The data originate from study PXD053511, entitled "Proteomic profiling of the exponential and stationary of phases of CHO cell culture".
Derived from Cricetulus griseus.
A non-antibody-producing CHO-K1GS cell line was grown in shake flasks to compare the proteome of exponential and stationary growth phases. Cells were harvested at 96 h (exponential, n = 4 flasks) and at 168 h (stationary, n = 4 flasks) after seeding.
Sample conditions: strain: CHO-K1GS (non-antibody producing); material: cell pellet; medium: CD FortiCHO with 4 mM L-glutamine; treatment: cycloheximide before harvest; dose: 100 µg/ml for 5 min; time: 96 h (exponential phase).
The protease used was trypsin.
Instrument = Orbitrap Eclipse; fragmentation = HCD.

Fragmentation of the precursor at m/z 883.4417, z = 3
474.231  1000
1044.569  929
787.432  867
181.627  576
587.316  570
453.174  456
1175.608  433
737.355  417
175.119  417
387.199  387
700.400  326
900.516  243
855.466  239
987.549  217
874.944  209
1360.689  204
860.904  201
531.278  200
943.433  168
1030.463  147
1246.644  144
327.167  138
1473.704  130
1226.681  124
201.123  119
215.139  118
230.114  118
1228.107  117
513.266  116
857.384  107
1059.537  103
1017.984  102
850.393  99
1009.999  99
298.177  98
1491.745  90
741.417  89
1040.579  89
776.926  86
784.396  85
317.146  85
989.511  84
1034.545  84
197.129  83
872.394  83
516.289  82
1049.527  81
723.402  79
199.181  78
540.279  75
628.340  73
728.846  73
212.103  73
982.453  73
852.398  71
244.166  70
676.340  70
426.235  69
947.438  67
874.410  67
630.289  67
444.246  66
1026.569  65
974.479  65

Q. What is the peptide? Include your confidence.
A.
  ITTQSPLNQSSMNAMGSLSILSPDR (99%)

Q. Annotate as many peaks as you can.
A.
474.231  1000 y4
1044.569  929 y10
787.432  867 y7
181.627  576 ?
587.316  570 y5
453.174  456 ?
1175.608  433 y11
737.355  417 ?
175.119  417 y1
387.199  387 y3
700.400  326 y6
900.516  243 y8
855.466  239 b8
987.549  217 y9
874.944  209 ?
1360.689  204 y13
860.904  201 ?
531.278  200 b5
943.433  168 ?
1030.463  147 ?
1246.644  144 y12
327.167  138 ?
1473.704  130 b14
1226.681  124 ?
201.123  119 internal SL
215.139  118 b2
230.114  118 internal TQ
1228.107  117 ?
513.266  116 b5-H2O
857.384  107 ?
1059.537  103 ?
1017.984  102 ?
850.393  99 ?
1009.999  99 ?
298.177  98 b3-H2O
1491.745  90 ?
741.417  89 b7
1040.579  89 ?
776.926  86 ?
784.396  85 ?
317.146  85 internal TQS
989.511  84 ?
1034.545  84 ?
197.129  83 b2-H2O
872.394  83 ?
516.289  82 ?
1049.527  81 ?
723.402  79 b7-H2O
199.181  78 ?
540.279  75 internal PLNQS
628.340  73 ?
728.846  73 ?
212.103  73 internal TQ-H2O
982.453  73 ?
852.398  71 ?
244.166  70 ?
676.340  70 ?
426.235  69 b4-H2O
947.438  67 ?
874.410  67 ?
630.289  67 ?
444.246  66 b4
1026.569  65 y10-H2O
974.479  65 ?